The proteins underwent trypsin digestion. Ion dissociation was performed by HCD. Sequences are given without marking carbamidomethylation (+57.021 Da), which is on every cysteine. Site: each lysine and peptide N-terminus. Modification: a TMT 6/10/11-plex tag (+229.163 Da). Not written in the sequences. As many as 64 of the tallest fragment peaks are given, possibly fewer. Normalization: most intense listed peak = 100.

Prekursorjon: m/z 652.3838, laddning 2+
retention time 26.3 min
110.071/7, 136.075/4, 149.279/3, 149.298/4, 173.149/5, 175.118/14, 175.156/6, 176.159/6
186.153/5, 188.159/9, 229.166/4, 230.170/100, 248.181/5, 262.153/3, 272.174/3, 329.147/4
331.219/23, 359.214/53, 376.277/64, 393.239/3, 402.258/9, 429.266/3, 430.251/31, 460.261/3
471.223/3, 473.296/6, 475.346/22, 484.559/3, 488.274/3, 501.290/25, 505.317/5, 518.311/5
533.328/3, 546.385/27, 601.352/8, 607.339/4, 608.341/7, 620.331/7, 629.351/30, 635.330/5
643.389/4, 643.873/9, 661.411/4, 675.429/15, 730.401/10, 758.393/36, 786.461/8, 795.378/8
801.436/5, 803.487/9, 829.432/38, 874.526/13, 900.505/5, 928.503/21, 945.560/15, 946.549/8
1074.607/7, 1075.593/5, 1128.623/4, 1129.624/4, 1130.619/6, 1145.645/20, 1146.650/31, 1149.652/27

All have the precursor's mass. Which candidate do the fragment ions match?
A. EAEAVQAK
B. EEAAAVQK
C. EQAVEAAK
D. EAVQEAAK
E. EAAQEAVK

It's E: EAAQEAVK.

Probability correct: 99%
Identified fragments: 230.170 [cleaved tag], 376.277 [y1], 359.214 [b1], 829.432 [b6], 758.393 [b5], 430.251 [b2], 629.351 [b4], 546.385 [y3], 501.290 [b3], 331.219 [a1], 475.346 [y2], 928.503 [b7], 945.560 [y7], 675.429 [y4], 874.526 [y6], 730.401 [a5], 643.873 [p-NH3++], 803.487 [y5], 402.258 [a2], 601.352 [a4], 786.461 [y5-NH3], 473.296 [a3], 900.505 [a7], 801.436 [a6], 643.389 [p-H2O++], 329.147 [internal AQE], 393.239 [y5-H2O++]